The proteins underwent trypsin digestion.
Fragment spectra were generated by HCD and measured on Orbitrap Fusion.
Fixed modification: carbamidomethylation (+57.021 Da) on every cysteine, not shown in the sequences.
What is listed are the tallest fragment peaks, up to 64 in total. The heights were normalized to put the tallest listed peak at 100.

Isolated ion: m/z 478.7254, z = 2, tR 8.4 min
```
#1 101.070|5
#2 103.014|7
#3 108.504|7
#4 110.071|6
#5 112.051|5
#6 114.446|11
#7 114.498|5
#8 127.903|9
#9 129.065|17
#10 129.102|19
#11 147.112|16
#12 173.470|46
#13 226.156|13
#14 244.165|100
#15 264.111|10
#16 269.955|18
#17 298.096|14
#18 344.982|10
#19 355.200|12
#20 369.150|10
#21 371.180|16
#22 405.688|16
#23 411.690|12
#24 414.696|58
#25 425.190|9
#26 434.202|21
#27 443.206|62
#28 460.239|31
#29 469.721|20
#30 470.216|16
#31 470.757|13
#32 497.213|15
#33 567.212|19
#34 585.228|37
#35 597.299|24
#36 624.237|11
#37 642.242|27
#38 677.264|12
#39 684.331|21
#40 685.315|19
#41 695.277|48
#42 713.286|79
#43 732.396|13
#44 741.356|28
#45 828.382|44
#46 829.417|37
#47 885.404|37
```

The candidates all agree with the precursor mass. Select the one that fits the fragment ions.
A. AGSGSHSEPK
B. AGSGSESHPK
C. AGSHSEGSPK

Choice A (AGSGSHSEPK). Matched b and y ions per candidate: 14 for A, 12 for B and 10 for C.

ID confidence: 99%
Peaks accounted for: 101.07: a2, 110.07: imm(H), 129.07: b2, 129.10: y1-H2O, 147.11: y1, 226.16: y2-H2O, 244.17: y2, 355.20: y3-H2O, 369.15: int(SGSH), 371.18: y7^2, 405.69: y8-H2O^2, 414.70: y8^2, 434.20: y9-H2O^2, 443.21: y9^2, 460.24: y4, 469.72: p-H2O^2, 470.22: p-NH3^2, 497.21: b6, 597.30: y5, 684.33: y6, 695.28: b8-H2O, 713.29: b8, 741.36: y7, 828.38: y8, 885.40: y9